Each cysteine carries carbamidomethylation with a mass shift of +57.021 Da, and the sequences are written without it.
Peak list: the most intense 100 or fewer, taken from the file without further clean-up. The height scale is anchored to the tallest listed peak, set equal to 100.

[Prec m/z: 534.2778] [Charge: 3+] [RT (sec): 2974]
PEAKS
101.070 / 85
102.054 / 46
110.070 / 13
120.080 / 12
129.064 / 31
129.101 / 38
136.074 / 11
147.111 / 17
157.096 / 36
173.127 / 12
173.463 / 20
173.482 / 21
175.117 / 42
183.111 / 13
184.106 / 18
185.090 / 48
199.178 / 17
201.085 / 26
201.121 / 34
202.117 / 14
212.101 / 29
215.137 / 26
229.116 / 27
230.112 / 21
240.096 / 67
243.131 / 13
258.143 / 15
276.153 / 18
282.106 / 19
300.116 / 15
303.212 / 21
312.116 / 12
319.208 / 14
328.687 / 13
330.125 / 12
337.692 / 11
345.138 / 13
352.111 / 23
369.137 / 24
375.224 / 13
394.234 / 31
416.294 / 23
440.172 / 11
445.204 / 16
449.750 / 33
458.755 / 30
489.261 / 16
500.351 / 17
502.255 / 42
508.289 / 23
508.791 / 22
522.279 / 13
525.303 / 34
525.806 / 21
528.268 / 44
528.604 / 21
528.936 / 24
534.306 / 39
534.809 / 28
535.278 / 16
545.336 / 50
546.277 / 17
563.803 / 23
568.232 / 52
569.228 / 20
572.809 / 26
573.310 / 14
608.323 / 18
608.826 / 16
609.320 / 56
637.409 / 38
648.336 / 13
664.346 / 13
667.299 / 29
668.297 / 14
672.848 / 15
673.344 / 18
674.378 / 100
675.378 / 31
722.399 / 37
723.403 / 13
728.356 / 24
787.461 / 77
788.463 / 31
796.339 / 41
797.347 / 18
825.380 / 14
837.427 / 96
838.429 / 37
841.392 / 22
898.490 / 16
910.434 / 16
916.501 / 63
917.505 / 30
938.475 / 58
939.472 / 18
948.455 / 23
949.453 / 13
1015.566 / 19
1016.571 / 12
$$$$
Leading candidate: QQEAEVELEELKR
P(correct): 0.99
Molecular formula: C67H113N19O26; Precursor mass error: +0.7 ppm; Intensity explained: 53%; Backbone bonds with an ion: 11 of 12; Protein: Caldesmon (H4Q32_021866, A0ABQ8MRS7); Position in protein: 368-380; Observed mass: 1599.812 Da; Order taken from the database: none
Assignments:
101.070: a1
102.054: immonium E
175.117: y1
201.085: int. EA
201.121: int. EV-CO
215.137: int. EL-CO
229.116: int. EV
240.096: b2-NH3
243.131: int. EL
303.212: y2
312.116: int. EAE-H2O
328.687: y5-H2O²⁺
330.125: int. EAE
337.692: y5²⁺
369.137: b3-NH3
394.234: y6²⁺
416.294: y3
440.172: b4-NH3
449.750: y7-H2O²⁺
458.755: y7²⁺
508.289: y8²⁺
508.791: y8²⁺ 13C
528.268: p-H2O³⁺
528.604: p-H2O³⁺ 13C
528.936: p-H2O³⁺ 13C2
545.336: y4
563.803: y9-H2O²⁺
568.232: b5-H2O
572.809: y9²⁺
573.310: y9²⁺ 13C
608.323: y10²⁺
608.826: y10²⁺ 13C
667.299: b6-H2O
668.297: b6-H2O 13C
672.848: y11²⁺
673.344: y11²⁺ 13C
674.378: y5
675.378: y5 13C
787.461: y6
788.463: y6 13C
796.339: b7-H2O
797.347: b7-H2O 13C
898.490: y7-H2O
916.501: y7
917.505: y7 13C
1015.566: y8
1016.571: y8 13C

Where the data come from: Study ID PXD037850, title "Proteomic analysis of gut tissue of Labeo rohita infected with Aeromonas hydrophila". Organism of origin: Labeo rohita. The proteins were cleaved with trypsin. Mass spectrometer: Orbitrap Fusion. Fragmentation method: HCD.